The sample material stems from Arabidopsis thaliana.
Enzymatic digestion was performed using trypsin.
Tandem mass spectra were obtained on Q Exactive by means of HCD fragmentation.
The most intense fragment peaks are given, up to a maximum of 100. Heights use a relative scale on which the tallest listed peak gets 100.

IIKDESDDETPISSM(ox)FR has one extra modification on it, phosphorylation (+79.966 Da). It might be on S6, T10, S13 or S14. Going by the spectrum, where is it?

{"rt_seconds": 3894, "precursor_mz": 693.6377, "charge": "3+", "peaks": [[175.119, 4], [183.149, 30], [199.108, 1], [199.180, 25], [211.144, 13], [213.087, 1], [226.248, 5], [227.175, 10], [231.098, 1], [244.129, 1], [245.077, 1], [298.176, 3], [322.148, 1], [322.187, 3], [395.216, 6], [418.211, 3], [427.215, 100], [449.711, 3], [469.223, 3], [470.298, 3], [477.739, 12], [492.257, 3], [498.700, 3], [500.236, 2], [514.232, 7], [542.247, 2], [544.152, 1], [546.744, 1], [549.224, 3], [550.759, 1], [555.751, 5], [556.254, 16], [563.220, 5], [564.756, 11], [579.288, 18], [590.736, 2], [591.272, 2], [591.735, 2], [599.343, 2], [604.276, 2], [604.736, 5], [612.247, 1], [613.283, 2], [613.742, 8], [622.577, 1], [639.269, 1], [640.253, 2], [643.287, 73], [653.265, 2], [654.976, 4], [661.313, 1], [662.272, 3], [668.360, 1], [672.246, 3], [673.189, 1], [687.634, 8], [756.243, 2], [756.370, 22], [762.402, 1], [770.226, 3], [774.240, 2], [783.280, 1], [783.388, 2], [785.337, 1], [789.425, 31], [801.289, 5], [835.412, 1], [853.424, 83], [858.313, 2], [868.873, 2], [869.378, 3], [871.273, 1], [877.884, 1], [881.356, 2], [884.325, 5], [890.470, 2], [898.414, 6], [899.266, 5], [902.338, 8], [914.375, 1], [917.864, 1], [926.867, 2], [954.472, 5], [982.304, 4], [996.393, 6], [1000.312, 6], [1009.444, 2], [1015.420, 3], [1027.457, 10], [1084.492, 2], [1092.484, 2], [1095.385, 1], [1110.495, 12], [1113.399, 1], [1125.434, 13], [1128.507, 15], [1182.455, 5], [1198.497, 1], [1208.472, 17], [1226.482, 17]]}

The modification must be on S6, not on T10, to fit y8^2 at 477.739, b8 at 996.393 and b9 at 1125.434. The signal assigned to y7^2 at 427.215, y5 at 643.287 and y7 at 853.424 is compatible with S6 and not with S13. The ion evidence from y7^2 at 427.215, y5 at 643.287 and y7 at 853.424 matches a modified S6 and not a modification on S14. Site = S6; peptide = IIKDES(ph)DDETPISSM(ox)FR.

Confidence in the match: confident, 99%
Peak annotations: y1 (175.12) | y2 (322.19) | y3 (469.22) | y4 (556.25) | y5 (643.29) | y5^2 (322.15) | y6 (756.37) | y7 (853.42) | y7^2 (427.22) | y8 (954.47) | y8^2 (477.74) | y15^2 (926.87) | b2 (227.18) | b4 (470.30) | b5 (599.34) | b7 (881.36) | b8 (996.39) | b8^2 (498.70) | b9 (1125.43) | b9^2 (563.22) | b10 (1226.48) | b10^2 (613.74) | b11^2 (662.27) | y4-64 (492.26) | y5-64 (579.29) | y7-64 (789.43) | y7-18 (835.41) | y7-64^2 (395.22) | y7-18^2 (418.21) | y8-64 (890.47) | y15-98^2 (877.88) | y15-18^2 (917.86) | b6-98 (668.36) | b7-98 (783.39) | b8-98 (898.41) | b8-98^2 (449.71) | b9-98 (1027.46) | b9-98^2 (514.23) | b10-98 (1128.51) | b10-18 (1208.47) | b10-98^2 (564.76) | b10-18^2 (604.74) | b11-98^2 (613.28) | b11-18^2 (653.27) | a2 (199.18) | p-18^3 (687.63) | int. PI-28 (183.15) | int. TP (199.11) | int. PI (211.14) | int. ET-18 (213.09) | int. ET (231.10) | int. KD (244.13) | int. DE (245.08) | int. PIS (298.18)